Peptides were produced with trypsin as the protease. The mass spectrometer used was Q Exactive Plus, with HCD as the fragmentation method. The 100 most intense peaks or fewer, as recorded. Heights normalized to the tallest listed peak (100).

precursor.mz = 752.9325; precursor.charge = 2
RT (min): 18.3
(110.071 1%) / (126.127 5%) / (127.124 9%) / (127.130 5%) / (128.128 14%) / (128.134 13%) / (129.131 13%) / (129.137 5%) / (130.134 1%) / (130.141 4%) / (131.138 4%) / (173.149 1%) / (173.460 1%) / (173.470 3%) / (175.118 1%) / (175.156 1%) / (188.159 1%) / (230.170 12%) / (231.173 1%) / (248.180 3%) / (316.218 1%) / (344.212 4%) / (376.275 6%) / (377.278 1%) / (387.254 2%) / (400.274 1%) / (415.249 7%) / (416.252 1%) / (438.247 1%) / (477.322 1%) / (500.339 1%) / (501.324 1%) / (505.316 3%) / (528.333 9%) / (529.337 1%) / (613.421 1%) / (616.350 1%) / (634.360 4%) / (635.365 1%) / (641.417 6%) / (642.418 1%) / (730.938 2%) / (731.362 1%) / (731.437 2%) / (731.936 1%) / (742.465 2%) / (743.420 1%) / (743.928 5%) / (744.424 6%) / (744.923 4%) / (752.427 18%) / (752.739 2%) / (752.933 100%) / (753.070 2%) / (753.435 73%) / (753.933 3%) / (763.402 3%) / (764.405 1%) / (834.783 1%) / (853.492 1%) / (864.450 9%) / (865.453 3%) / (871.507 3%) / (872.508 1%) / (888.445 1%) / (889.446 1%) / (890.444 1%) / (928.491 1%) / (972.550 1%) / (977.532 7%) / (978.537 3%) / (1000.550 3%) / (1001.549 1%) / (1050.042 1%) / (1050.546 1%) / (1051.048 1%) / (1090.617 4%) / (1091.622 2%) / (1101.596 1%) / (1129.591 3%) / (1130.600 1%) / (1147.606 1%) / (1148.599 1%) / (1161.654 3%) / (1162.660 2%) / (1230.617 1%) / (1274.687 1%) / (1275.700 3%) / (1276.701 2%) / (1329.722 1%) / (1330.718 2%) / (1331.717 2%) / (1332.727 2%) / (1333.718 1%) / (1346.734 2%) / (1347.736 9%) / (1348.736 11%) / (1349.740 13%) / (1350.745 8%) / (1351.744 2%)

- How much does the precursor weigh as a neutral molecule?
  1503.850 Da. Working: subtract the proton mass 1.00728 from the m/z, then multiply by 2.

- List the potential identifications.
  (tmt)-NALLTEEEK(tmt)
Chance of being right: 0.99

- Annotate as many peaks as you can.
  752.933 (precursor++), 753.435 (precursor++ iso1), 128.128 (reporter), 129.131 (reporter), 128.134 (reporter), 230.170 (cleaved tag), 127.124 (reporter), 864.450 (y5), 528.333 (b3), 977.532 (y6), 415.249 (b2), 744.424 (precursor-NH3++), 641.417 (b4), 376.275 (y1), 129.137 (reporter), 127.130 (reporter), 743.928 (precursor-H2O++), 126.127 (reporter), 344.212 (b1), 130.141 (reporter), 1090.617 (y7), 744.923 (precursor-NH3++ iso1), 131.138 (reporter), 634.360 (y3), 1161.654 (y8), 763.402 (y4), 1000.550 (b7), 753.933 (precursor++ iso2), 978.537 (y6 iso1), 505.316 (y2), 1129.591 (b8), 871.507 (b6), 865.453 (y5 iso1), 742.465 (b5), 387.254 (a2), 1091.622 (y7 iso1), 1162.660 (y8 iso1), 529.337 (b3 iso1), 1130.600 (b8 iso1), 500.339 (a3), 642.418 (b4 iso1), 1001.549 (b7 iso1), 316.218 (a1), 613.421 (a4), 872.508 (b6 iso1), 130.134 (reporter), 231.173 (cleaved tag iso1), 377.278 (y1 iso1), 764.405 (y4 iso1), 635.365 (y3 iso1), 616.350 (y3-H2O), 416.252 (b2 iso1), 853.492 (b6-H2O), 1101.596 (a8), 972.550 (a7)

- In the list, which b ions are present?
  b1, b2, b3, b4, b5, b6, b7 and b8.

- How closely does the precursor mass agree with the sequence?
  The m/z calculates to 752.9348, so the error is -3.0 ppm.